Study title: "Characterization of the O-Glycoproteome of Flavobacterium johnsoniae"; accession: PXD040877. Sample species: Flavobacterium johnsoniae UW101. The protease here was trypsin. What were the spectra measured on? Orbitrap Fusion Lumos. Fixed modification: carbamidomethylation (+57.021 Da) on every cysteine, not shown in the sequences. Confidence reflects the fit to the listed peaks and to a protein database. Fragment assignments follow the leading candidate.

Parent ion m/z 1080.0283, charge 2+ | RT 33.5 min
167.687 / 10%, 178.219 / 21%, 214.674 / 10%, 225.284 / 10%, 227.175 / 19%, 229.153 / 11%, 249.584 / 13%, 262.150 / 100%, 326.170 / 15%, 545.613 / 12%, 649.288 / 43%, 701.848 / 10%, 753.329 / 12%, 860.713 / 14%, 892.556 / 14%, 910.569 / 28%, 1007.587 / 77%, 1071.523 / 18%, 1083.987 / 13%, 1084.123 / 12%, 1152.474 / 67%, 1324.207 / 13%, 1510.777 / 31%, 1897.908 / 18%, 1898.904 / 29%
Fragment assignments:
m/z 262.150: y2
m/z 649.288: y6
m/z 1152.474: y11
m/z 227.175: b2
m/z 892.556: b8
m/z 1007.587: b9
m/z 1510.777: b14
m/z 1897.908: b18
m/z 1071.523: precursor-NH3++
m/z 326.170: PVE internal
m/z 1898.904: b18 isotope
Best match: LIAPVELRN(deam)GTTEDNGTDSR - fairly confident
Chemical formula: C88H147N27O36
Calculated mass: 2158.0502 Da
Precursor mass error: -3.8 ppm
Matched intensity: 70%
Bond coverage: 5 of 19
Protein match: DUF3570 domain-containing protein (Fjoh_4468, A5FBF5)
Residues: 179-198
Taxon: Flavobacterium johnsoniae
Residues whose order the peaks leave open: A3-R8, G10-D14, N15-D18, S19-R20